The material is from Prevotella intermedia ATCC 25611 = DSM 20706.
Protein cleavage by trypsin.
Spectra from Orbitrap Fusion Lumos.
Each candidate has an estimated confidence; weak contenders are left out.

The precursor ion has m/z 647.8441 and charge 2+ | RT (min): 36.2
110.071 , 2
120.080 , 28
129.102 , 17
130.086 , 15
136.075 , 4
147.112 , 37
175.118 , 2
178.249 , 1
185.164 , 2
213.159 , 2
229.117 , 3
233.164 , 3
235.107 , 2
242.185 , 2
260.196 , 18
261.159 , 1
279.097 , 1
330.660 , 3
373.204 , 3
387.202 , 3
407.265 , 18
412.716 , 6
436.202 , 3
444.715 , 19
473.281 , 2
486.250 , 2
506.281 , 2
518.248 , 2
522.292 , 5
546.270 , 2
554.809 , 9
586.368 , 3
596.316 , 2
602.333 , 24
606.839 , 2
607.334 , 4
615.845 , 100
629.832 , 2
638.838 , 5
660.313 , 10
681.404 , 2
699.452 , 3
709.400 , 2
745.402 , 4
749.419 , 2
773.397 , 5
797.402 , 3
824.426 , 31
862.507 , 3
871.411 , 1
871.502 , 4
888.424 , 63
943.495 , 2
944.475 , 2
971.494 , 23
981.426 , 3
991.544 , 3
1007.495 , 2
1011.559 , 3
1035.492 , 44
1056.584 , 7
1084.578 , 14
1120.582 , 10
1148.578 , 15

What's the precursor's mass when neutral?
Neutral mass = 2 × (m/z − 1.00728) = 1293.674 Da.

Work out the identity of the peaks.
{"147.11": "y1 +K", "260.20": "y2 +I", "407.27": "y3 +F", "522.29": "y4 +D", "749.42": "y6 +NI", "862.51": "y7 +L", "991.54": "y8 +E", "546.27": "b4", "660.31": "b5 +N", "330.66": "b5(2+)", "773.40": "b6 +I", "387.20": "b6(2+)", "888.42": "b7 +D", "444.72": "b7(2+)", "1035.49": "b8 +F", "518.25": "b8(2+)", "1148.58": "b9 +I", "129.10": "y1-H2O", "130.09": "y1-NH3", "242.19": "y2-H2O", "596.32": "b5-CH4SO", "709.40": "b6-CH4SO", "824.43": "b7-CH4SO", "436.20": "b7-NH3(2+)", "971.49": "b8-CH4SO", "1084.58": "b9-CH4SO", "745.40": "a6", "1007.50": "a8", "1120.58": "a9", "615.85": "precursor-CH4SO(2+)", "638.84": "precursor-H2O(2+)", "229.12": "internal ID", "233.16": "internal FI-CO", "261.16": "internal FI", "120.08": "imm. F"}

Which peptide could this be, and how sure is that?
1. M(ox)RELNIDFIK	99%

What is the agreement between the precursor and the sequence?
The mass error is -1.1 ppm, as the calculated m/z is 647.8448.